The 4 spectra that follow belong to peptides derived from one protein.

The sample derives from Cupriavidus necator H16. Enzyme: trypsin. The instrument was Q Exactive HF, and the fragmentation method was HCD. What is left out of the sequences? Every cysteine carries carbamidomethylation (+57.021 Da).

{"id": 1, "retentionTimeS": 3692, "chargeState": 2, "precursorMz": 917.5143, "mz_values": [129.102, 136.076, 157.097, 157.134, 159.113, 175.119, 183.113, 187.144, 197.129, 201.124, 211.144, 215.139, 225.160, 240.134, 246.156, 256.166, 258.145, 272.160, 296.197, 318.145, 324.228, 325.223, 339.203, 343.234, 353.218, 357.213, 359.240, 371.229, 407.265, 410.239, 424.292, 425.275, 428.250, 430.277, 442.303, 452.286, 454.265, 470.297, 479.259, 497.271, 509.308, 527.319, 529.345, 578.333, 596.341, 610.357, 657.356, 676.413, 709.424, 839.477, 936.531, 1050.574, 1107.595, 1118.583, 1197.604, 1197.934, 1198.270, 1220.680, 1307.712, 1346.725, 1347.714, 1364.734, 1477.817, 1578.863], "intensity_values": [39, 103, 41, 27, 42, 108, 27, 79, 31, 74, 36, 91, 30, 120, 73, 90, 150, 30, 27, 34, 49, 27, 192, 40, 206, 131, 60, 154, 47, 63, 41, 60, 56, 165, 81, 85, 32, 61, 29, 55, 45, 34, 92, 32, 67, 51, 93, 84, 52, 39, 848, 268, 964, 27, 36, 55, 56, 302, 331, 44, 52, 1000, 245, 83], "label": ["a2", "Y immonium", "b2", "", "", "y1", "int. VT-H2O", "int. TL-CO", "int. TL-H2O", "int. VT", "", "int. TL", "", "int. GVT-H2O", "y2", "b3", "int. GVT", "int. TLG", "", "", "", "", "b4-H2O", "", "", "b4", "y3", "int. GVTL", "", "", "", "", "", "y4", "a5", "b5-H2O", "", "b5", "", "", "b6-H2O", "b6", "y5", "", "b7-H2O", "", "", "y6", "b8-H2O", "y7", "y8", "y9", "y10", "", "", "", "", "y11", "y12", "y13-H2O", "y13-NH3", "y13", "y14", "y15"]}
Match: VGVTLGSLGNPYFVALAR
Est. probability: 99%

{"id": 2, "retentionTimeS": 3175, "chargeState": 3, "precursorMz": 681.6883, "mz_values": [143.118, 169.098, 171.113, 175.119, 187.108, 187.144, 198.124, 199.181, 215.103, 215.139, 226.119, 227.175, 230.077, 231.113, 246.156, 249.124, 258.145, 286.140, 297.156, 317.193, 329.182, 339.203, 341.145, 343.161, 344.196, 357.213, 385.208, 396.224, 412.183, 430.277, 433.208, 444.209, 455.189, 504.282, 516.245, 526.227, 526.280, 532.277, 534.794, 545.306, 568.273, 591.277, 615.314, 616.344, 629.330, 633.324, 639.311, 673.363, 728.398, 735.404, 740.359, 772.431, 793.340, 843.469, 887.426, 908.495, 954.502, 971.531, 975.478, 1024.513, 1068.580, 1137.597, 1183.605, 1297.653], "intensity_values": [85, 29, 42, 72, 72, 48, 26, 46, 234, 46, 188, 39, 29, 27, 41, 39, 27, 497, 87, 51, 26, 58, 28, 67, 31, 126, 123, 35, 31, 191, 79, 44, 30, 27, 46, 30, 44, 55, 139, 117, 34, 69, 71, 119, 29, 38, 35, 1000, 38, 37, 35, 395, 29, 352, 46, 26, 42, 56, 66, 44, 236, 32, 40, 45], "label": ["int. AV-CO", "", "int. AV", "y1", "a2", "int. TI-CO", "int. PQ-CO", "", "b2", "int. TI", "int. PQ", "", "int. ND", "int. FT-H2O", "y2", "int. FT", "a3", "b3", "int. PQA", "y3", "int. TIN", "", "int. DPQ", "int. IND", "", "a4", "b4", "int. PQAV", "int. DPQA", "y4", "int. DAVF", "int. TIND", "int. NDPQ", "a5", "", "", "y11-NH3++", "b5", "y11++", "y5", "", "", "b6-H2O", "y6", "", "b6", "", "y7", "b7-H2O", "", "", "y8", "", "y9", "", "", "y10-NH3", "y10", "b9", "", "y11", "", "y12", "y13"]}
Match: VDAVFTINDPQAVGADLAAR
Est. probability: 99%

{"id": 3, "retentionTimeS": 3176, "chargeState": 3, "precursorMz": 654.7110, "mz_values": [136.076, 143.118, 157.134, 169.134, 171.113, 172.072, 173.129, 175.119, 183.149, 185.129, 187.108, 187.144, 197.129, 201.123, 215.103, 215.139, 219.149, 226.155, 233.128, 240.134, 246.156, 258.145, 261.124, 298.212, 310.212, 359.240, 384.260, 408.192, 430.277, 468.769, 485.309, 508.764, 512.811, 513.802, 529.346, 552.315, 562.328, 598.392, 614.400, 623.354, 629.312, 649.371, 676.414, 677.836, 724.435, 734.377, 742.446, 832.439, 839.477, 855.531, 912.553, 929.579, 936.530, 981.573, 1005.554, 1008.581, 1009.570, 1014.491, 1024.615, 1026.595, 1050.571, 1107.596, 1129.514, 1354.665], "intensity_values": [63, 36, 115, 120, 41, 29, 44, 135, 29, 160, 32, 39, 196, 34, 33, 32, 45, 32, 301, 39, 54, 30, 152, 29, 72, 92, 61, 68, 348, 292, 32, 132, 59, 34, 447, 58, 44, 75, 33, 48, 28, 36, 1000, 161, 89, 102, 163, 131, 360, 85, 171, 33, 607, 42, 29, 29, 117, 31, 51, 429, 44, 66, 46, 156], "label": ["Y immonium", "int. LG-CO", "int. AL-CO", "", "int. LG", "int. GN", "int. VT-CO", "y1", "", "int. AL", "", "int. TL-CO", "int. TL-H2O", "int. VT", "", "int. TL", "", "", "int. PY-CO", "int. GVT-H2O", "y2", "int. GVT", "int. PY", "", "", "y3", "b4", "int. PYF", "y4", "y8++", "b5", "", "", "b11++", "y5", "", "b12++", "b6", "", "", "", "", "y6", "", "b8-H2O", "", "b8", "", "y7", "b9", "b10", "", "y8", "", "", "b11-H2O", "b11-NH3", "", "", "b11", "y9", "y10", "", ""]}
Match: KVGVTLGSLGNPYFVALAR
Est. probability: 99%

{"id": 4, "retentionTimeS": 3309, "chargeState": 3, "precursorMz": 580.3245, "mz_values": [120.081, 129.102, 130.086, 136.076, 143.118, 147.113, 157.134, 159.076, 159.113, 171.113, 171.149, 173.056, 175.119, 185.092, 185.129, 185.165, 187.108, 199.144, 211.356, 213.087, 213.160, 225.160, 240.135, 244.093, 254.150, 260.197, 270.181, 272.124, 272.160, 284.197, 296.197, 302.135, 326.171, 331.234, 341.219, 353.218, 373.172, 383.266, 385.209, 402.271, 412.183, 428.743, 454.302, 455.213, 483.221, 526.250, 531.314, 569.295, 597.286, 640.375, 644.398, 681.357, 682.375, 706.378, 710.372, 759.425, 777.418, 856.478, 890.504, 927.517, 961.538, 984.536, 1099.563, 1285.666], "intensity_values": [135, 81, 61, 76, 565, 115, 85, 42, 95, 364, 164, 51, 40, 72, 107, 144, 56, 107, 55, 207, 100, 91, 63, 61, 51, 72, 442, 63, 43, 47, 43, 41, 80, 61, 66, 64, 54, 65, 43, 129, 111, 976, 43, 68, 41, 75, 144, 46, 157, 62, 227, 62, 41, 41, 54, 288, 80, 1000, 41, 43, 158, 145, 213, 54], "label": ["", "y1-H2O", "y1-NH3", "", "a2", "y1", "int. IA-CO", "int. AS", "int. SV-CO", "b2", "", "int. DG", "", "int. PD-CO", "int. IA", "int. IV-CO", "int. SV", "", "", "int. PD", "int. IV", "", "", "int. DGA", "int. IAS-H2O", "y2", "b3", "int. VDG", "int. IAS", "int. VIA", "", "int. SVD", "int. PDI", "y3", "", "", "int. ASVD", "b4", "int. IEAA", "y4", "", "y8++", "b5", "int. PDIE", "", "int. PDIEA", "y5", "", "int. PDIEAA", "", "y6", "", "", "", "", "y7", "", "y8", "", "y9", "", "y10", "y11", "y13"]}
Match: GIVIASVDGAPDIEAALK
Est. probability: 99%

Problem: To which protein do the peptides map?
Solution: ABC transporter (frcB, Q0K137).

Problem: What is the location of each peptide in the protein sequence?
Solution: KVGVTLGSLGNPYFVALAR (45-63), VGVTLGSLGNPYFVALAR (46-63), VDAVFTINDPQAVGADLAAR (226-245), GIVIASVDGAPDIEAALK (251-268).

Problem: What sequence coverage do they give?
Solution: Residues covered: 57; residues in the protein: 328; coverage: 17%.